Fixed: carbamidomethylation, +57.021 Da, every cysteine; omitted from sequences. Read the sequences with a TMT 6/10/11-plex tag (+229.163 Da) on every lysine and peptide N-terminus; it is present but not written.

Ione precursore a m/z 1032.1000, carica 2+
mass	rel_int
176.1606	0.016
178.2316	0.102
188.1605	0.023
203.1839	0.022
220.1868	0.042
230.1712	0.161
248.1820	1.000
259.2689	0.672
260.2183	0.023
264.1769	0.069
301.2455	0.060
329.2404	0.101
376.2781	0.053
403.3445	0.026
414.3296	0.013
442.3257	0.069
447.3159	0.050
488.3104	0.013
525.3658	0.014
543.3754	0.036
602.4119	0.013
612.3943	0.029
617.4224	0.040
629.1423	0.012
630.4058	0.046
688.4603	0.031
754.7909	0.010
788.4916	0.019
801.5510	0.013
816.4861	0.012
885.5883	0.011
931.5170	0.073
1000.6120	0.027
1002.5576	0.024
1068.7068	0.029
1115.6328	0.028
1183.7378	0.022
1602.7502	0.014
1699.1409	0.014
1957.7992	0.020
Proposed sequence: VLTSWN(deam)ALM(ox)IAGLAK
Match probability: 99%
Explained intensity: 31%
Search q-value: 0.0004
Fragment annotation: 230.1712: cleaved tag | 301.2455: a1 | 329.2404: b1 | 376.2781: y1 | 414.3296: a2 | 442.3257: b2 | 447.3159: y2 | 525.3658: b3-H2O | 543.3754: b3 | 602.4119: a4 | 612.3943: b4-H2O | 617.4224: y4 | 630.4058: b4 | 688.4603: y5 | 788.4916: a5 | 801.5510: y6 | 816.4861: b5 | 931.5170: b6 | 1002.5576: b7 | 1068.7068: y9-CH4SO | 1115.6328: b8 | 1183.7378: y10-CH4SO

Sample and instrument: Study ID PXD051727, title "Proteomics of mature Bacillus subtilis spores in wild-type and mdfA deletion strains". The sample was obtained from Bacillus subtilis PY79. Sample details: strain: PY79; material: mature spores; extract: high pH reversed-phase peptide fraction; fraction: 8. Proteins were proteolysed with trypsin. Which instrument? Orbitrap Fusion.